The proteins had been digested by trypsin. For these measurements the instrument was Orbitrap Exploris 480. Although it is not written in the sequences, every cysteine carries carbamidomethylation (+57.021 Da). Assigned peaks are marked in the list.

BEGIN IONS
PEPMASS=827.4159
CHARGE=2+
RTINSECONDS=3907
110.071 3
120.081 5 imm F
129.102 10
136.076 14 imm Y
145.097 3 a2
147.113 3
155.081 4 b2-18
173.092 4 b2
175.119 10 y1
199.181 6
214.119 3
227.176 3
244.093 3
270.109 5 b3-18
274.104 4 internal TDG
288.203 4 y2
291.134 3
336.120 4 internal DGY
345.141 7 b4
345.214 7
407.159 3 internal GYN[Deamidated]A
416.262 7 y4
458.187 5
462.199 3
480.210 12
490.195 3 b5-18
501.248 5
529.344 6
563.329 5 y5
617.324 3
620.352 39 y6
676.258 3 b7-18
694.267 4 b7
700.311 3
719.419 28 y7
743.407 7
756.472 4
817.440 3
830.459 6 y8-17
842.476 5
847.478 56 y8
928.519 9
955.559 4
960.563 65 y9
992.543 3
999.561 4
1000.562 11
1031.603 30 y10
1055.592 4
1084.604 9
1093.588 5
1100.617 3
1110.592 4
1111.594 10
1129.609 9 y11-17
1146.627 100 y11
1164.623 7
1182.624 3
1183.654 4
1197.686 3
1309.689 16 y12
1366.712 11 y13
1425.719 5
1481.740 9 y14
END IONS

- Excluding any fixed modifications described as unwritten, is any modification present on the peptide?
  Yes (deamidation on N6).

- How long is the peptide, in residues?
  16 residues in total.

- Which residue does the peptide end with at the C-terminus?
  Arginine (R).

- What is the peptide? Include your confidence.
  1. ATDGYN[Deamidated]AIQVGFGALR (prob. 0.99)

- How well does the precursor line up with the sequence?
  Using the theoretical m/z of 827.4152, one obtains an error of +0.9 ppm.

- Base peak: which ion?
  The signal at m/z 1146.627 is annotated y11: the last 11 residues (NAIQVGFGALR), charge 1+.

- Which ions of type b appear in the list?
  b2, b4 and b7.